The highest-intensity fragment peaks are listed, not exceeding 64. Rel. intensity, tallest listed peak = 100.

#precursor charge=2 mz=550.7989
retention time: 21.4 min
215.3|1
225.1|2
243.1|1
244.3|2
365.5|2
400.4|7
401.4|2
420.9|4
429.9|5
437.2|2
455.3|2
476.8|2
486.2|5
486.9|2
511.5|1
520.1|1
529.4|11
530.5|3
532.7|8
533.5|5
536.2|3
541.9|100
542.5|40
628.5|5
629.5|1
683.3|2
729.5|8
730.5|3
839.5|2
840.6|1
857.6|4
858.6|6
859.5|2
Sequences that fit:
  ELETVERPK | 99%
Modified residues: none
Molecular formula: C47H81N13O17
Calculated mass: 1099.5873 Da
Mass error: -3.7 ppm
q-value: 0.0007
Taxon: Bacteroides thetaiotaomicron
Neutral mass: 1099.583 Da
Stretches of unproven order: P8-K9
Explained peaks: 244.3 -> y2, 365.5 -> y6++, 400.4 -> y3, 401.4 -> y3 M+1, 429.9 -> y7++, 486.2 -> y8++, 529.4 -> y4, 530.5 -> y4 M+1, 541.9 -> p-H2O++, 628.5 -> y5, 629.5 -> y5 M+1, 729.5 -> y6, 730.5 -> y6 M+1, 857.6 -> b7, 858.6 -> y7, 859.5 -> y7 M+1

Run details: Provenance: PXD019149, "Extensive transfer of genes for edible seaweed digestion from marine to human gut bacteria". The material is from Bacteroides thetaiotaomicron. Sample conditions: strain: 3731. Digestion enzyme: trypsin. Mass spectrometer LTQ Orbitrap Classic, fragmentation CID. Fragment masses are of low resolution, good to about 0.5 m/z.